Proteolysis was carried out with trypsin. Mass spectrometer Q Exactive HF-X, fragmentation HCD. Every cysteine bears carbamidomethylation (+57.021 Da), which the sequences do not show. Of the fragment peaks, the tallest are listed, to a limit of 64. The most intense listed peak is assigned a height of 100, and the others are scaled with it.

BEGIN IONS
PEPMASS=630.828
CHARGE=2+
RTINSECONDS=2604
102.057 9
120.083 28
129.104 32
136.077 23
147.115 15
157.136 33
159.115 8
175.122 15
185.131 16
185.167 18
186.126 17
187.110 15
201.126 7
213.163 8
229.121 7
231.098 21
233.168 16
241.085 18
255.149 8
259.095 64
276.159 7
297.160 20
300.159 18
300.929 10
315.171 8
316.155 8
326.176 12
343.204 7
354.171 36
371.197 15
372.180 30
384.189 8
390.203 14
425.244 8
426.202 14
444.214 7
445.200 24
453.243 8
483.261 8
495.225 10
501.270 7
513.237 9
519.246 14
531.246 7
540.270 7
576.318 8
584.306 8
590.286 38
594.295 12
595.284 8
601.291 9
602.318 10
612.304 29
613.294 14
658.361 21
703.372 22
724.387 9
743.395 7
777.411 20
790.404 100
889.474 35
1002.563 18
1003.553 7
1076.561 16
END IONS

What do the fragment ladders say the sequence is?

The precursor sits at m/z 630.828 with charge 2+, so the neutral mass is 1259.641 Da.

y ladder (C-terminus first), start = water + proton (19.018):
y1 147.115: +128.097 = K
y2 276.159: +129.044 = E
y3 390.203: +114.044 = N
y4 519.246: +129.043 = E
y5 590.286: +71.040 = A
y6 703.372: +113.086 = L/I
y7 790.404: +87.032 = S
y8 889.474: +99.070 = V
y9 1002.563: +113.089 = L/I
Delta (MH+ - last y): 258.09 = possibly E + E

Here is the b series, read from the N-terminus and starting from a proton (1.007):
b2 259.095: +258.088 = possibly E + E
b3 372.180: +113.085 = L/I

That gives <258.088>LVSLAENEK; these steps do not settle the rest. L stands for leucine or isoleucine, which have the same mass.

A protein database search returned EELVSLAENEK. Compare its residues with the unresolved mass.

EE accounts for the 258.088 gap (calc. 258.085).
Calculated mass 1259.625 Da; observed 1259.641 Da.

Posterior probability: 99%
What each peak is: 102.057 [a1], 129.104 [y1-H2O], 147.115 [y1], 157.136 [internal LA-CO], 159.115 [internal VS-CO], 185.131 [internal LA], 185.167 [internal LV-CO], 187.110 [internal VS], 201.126 [internal SL], 213.163 [internal LV], 231.098 [a2], 241.085 [b2-H2O], 259.095 [b2], 276.159 [y2], 354.171 [b3-H2O], 372.180 [b3], 390.203 [y3], 453.243 [b4-H2O], 519.246 [y4], 540.270 [b5-H2O], 590.286 [y5], 703.372 [y6], 790.404 [y7], 889.474 [y8], 1002.563 [y9]